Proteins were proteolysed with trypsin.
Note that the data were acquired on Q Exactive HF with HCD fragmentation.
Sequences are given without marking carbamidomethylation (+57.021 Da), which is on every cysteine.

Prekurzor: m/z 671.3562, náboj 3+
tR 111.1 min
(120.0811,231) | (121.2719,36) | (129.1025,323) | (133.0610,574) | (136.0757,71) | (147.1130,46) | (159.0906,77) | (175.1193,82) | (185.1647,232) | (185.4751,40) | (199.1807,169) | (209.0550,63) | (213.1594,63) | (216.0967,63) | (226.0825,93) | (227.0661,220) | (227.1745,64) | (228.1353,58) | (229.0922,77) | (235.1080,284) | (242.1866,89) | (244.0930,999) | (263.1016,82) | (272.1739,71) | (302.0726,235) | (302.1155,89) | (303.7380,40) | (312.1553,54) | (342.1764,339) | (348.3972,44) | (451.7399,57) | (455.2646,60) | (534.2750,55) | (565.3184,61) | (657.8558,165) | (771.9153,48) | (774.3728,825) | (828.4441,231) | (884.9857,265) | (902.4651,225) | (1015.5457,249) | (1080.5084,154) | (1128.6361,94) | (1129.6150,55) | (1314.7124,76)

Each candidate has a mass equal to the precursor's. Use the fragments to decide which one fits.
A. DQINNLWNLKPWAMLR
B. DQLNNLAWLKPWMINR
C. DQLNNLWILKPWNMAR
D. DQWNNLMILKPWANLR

Pick C, DQLNNLWILKPWNMAR.

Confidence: 0.99
Peaks accounted for: 244.09 [b2] | 774.37 [y6] | 342.18 [internal LNN] | 884.99 [y14^2+] | 1015.55 [y8] | 828.44 [y13^2+] | 902.47 [y7] | 227.07 [b2-NH3] | 199.18 [internal IL-CO] | 657.86 [y10^2+] | 1128.64 [y9] | 226.08 [b2-H2O] | 242.19 [internal LK] | 175.12 [y1] | 159.09 [imm. W] | 229.09 [internal NN] | 1314.71 [y10] | 227.17 [internal IL] | 216.10 [a2] | 228.14 [internal LN] | 451.74 [y7^2+]